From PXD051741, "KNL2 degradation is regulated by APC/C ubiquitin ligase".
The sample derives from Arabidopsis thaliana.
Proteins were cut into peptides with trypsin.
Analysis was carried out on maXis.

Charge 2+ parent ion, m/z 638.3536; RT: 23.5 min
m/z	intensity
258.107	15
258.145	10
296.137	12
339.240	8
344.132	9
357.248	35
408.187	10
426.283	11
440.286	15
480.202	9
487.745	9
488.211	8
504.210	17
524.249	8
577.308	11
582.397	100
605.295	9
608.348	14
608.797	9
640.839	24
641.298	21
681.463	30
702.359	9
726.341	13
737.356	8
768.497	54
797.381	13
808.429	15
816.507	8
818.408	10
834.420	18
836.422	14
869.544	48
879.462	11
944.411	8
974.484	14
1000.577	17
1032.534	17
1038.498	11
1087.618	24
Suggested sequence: TSSMTSVPKPLK
Reliability: 0.99
Modified residues: none
Molecular formula: C55H98N14O18S
Monoisotopic mass: 1274.6904 Da
Intensity explained: 47%
Termini: one end was not made by the enzyme
Order not fixed by the main ion series: T1-S2, P8-K9, P10-K12
Matched peaks:
- 258.107: b3-H2O
- 339.240: y3-H2O
- 357.248: y3
- 582.397: y5
- 681.463: y6
- 768.497: y7
- 869.544: y8
- 1000.577: y9
- 1087.618: y10